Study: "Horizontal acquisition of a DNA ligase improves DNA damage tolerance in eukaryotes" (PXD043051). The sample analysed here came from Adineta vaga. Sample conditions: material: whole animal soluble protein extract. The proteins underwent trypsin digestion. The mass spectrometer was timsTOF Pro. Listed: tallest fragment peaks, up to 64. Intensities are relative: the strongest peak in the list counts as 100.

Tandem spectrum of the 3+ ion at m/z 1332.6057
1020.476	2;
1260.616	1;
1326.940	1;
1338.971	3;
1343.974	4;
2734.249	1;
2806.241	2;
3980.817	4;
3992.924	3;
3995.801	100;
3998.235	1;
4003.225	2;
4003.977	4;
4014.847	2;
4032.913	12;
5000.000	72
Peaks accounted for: {"y7": 1020.476, "b25": 2806.241, "prec-NH3+++": 1326.940, "prec": 3995.801}
Possible peptides:
* VDLRPWMTQIEDQSDANSC[+57.0215]TANAMAGIYEYLNYR | tentative
Observed mass: 3994.795 Da